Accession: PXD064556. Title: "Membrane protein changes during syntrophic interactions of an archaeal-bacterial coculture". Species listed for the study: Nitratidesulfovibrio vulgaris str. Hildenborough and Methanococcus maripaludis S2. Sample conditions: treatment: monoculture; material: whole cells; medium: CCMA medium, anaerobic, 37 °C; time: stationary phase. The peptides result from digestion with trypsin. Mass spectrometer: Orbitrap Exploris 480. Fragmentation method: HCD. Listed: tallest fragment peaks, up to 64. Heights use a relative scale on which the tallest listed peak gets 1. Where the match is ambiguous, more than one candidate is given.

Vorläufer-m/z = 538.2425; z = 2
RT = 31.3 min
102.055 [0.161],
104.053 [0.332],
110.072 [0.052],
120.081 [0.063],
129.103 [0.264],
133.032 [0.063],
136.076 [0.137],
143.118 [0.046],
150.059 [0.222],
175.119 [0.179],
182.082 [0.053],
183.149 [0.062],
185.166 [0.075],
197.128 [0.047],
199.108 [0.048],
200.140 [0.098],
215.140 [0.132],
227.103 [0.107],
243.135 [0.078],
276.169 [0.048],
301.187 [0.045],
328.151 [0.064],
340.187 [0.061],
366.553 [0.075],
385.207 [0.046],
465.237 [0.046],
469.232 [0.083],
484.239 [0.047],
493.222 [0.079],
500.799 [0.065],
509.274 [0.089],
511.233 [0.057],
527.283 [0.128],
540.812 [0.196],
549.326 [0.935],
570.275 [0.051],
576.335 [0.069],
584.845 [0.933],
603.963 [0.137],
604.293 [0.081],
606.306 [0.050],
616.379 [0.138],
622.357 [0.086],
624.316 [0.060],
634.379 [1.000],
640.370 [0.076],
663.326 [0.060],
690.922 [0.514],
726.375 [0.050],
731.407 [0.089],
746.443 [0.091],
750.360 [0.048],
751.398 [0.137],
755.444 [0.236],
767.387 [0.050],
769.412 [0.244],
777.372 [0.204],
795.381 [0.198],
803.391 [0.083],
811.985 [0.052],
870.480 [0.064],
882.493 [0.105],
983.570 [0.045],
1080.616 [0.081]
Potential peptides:
- ELMHLGNMM, 0.85
Molecular formula: C44H74N12O13S3 | Precursor error: +4.1 ppm | Bond coverage: 5 of 8 | Protein's organism: Methanococcus maripaludis | Peptide ends: one end was not made by the enzyme | Order taken from the database: E1-L2, M3-H4, G6-N7
Fragment ions:
150.059  y(1)
243.135  b(2)
511.233  b(4)
624.316  b(5)
795.381  b(7)
493.222  b(4)-H2O
606.306  b(5)-H2O
663.326  b(6)-H2O
777.372  b(7)-H2O
102.055  a(1)
215.140  a(2)
767.387  a(7)
104.053  immonium M
110.072  immonium H